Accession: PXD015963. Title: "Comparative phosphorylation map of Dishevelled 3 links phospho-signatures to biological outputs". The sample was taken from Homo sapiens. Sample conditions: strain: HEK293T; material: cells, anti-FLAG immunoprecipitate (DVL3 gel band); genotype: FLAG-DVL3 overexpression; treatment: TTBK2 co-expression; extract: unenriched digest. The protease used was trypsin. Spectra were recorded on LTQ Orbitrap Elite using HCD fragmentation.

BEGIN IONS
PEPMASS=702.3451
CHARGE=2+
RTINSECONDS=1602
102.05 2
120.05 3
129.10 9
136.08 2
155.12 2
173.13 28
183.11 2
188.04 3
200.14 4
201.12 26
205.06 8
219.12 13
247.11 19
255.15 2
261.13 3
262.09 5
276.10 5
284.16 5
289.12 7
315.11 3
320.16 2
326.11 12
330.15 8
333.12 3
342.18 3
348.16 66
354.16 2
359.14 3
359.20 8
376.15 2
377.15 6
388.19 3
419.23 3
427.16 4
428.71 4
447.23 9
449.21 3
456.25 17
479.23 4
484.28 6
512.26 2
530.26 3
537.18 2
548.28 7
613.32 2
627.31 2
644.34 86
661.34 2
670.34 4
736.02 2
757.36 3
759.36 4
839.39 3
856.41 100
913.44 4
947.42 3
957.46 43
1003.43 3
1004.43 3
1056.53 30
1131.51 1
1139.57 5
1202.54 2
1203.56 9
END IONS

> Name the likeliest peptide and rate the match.
1. SIM[Oxidation]VTPDPSTPSR [99%]

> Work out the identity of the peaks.
173.13 is a2, 183.11 is b2-H2O, 201.12 is b2, 219.12 is internal-M[Oxidation]V-CO, 247.11 is internal-M[Oxidation]V, 261.13 is internal-IM[Oxidation], 284.16 is b3-CH4SO, 320.16 is a3, 330.15 is b3-H2O, 342.18 is y3-NH3, 348.16 is b3, 359.20 is y3, 419.23 is a4, 428.71 is y8++, 447.23 is b4, 479.23 is y9++, 484.28 is b5-CH4SO, 530.26 is b5-H2O, 548.28 is b5, 644.34 is y6, 670.34 is precursor-CH4SO++, 759.36 is y7, 839.39 is b8-H2O, 856.41 is y8, 957.46 is y9, 1056.53 is y10, 1139.57 is y11-CH4SO, 1203.56 is y11

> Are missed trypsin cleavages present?
No missed sites.

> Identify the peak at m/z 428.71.
m/z: 428.71 | Ion: y8++ | Description: the last 8 residues (PDPSTPSR), charge 2+

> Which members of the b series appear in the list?
b2, b3, b4 and b5.